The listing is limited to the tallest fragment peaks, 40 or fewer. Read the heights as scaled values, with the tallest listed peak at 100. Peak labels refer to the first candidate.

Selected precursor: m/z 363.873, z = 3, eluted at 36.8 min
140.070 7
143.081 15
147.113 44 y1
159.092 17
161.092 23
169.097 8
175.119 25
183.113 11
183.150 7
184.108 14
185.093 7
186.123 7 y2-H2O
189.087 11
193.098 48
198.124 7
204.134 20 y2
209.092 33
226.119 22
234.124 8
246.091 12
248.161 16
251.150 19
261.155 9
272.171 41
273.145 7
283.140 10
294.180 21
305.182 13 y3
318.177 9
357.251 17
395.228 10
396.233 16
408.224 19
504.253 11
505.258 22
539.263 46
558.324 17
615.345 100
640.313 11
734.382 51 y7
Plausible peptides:
1. LNKPANFTGK - 0.90
Elemental formula: C49H80N14O14
Backbone bonds with an ion: 4 of 9
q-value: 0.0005
Source protein: Dimethylglycine dehydrogenase, mitochondrial (Dmgdh, A0A0G2K9Y2)
Position in protein: 768-777
Species: Rattus norvegicus

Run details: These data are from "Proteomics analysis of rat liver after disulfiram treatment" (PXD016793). The sample material stems from Rattus norvegicus. Sample conditions: strain: Sprague-Dawley; material: liver; treatment: disulfiram; dose: 100 mg/kg body weight; medium: standard diet; time: 12 weeks. Proteolytic enzyme: trypsin. These are HCD spectra acquired on Q Exactive.